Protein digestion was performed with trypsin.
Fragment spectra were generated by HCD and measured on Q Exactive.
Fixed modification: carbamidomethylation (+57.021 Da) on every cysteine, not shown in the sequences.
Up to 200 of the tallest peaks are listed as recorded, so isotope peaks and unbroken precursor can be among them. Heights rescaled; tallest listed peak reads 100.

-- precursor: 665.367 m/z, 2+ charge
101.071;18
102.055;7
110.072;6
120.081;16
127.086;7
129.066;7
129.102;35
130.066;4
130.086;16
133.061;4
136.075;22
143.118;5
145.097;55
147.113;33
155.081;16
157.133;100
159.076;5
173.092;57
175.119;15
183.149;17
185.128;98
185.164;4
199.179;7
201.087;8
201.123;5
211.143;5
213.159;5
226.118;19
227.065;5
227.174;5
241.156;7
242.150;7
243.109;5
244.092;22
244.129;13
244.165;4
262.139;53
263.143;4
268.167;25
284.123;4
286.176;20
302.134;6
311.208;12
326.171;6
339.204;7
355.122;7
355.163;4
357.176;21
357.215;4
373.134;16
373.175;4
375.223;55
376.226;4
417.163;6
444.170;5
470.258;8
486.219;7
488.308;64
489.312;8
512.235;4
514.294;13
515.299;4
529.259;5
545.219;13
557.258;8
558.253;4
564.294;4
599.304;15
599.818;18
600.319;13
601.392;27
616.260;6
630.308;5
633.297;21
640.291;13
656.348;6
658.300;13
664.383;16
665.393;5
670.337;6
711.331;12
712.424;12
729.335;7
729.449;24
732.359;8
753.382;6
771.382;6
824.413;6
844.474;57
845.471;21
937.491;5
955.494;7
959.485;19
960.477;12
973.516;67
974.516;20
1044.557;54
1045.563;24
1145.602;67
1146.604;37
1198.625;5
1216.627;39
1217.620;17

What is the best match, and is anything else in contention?
IATAEDQILLDK
Confidence: secure, 99%

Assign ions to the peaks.
157.133	a2+
185.128	b2+
1145.602	y10+
973.516	y8+
488.308	y4+
173.092	int. AT
844.474	y7+
145.097	int. AT-CO
375.223	y3+
1044.557	y9+
262.139	y2+
1216.627	y11+
1146.604	y10+ 13C
129.102	y1-H2O+
147.113	y1+
601.392	y5+
268.167	b3-H2O+
729.449	y6+
1045.563	y9+ 13C
244.092	int. DQ
845.471	y7+ 13C
357.176	int. DQI
974.516	y8+ 13C
286.176	b3+
599.818	y11-H2O++
101.071	immonium Q
1217.620	y11+ 13C
155.081	int. AT-H2O
130.086	y1-NH3+
373.134	int. EDQ
244.129	y2-H2O+
600.319	y11-H2O++ 13C
712.424	y6-NH3+
711.331	b7-H2O+
489.312	y4+ 13C
201.087	int. AE
470.258	int. DQIL
486.219	int. EDQI
242.150	int. QI
729.335	b7+
355.122	int. EDQ-H2O
199.179	int. IL-CO
102.055	immonium E
339.204	b4-H2O+
824.413	b8-H2O+
302.134	int. TAE
417.163	int. TAED
1198.625	y11-H2O+
227.174	int. IL
444.170	int. AEDQ
937.491	b9-H2O+
357.215	b4+
263.143	y2+ 13C
376.226	y3+ 13C
564.294	y10-H2O++
284.123	int. TAE-H2O